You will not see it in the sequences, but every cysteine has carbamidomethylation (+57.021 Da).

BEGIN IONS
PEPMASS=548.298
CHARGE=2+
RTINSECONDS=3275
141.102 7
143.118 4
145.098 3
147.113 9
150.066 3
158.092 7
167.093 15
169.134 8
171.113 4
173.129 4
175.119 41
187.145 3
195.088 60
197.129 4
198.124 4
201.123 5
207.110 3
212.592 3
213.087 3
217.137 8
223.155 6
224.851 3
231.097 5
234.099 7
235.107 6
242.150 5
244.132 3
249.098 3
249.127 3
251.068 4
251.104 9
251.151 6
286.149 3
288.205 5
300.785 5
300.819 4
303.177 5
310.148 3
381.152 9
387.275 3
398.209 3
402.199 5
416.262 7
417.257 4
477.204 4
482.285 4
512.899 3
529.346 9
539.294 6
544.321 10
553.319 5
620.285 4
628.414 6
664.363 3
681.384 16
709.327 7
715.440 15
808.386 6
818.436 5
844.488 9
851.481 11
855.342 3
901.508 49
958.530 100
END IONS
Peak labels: 175.12 -> y1, 288.21 -> y2, 387.28 -> y3, 529.35 -> y5, 628.41 -> y6, 715.44 -> y7, 844.49 -> y8, 901.51 -> y9, 958.53 -> y10, 195.09 -> b2, 381.15 -> b4, 709.33 -> b8, 158.09 -> y1-NH3, 234.10 -> b3-H2O, 620.29 -> b7-H2O, 167.09 -> a2, 539.29 -> precursor-H2O^2, 143.12 -> internal VA-CO, 171.11 -> internal VA, 242.15 -> internal VAA
Putative peptide: HGGESVAAVLR
ID confidence: high, 99%
Molecular formula: C46H78N16O15 | Calculated monoisotopic mass: 1094.5833 Da | Share of listed intensity explained: 62% | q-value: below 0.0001

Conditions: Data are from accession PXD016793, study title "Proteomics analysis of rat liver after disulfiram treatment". Sample source (organism): Rattus norvegicus. The sample: strain: Sprague-Dawley; material: liver; treatment: none (standard diet alone); dose: 0 mg/kg body weight; medium: standard diet; time: 12 weeks. Proteins were proteolysed with trypsin. Fragmentation by HCD; spectra measured on Q Exactive.